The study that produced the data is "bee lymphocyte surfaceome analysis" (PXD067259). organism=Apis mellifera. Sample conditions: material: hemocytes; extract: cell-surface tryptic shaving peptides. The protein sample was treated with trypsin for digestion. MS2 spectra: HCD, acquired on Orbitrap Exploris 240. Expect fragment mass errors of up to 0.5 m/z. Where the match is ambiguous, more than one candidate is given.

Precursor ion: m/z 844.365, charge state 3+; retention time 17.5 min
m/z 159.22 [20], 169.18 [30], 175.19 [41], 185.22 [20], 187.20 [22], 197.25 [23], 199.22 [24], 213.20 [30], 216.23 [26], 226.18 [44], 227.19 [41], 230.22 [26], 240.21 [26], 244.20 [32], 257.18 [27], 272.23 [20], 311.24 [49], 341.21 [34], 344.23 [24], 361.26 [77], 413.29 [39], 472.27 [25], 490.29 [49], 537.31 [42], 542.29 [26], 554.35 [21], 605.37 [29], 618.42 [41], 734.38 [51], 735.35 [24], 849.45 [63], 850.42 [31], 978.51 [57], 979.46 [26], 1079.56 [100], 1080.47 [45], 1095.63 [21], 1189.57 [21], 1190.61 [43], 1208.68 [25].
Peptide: DKPVNPEGEETQQTEDEDEWR
Assignment confidence: 99%
Calculated monoisotopic mass: 2530.0732 Da; Backbone bonds with an ion: 13 of 20; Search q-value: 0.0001; Source protein: Protein CDV3 homolog (LOC552707, A0A7M7MSP7); Stretches of unproven order: V4-N5, P6-E10, T11-Q13
Interpreted peaks: y8 (1079.56), y2 (361.26), y6 (849.45), y7 (978.51), y5 (734.38), y3 (490.29), y8 isotope (1080.47), b2-H2O (226.18), b5-NH3 (537.31), y1 (175.19), b3 (341.21), b2 (244.20), y6 isotope (850.42), y4 (605.37), a2 (216.23), y7 isotope (979.46), y3-H2O (472.27), y20++ (1208.68), y5 isotope (735.35), y2-NH3 (344.23), b10 (1095.63), b5 (554.35), y9-H2O (1189.57), Imm-W (159.22)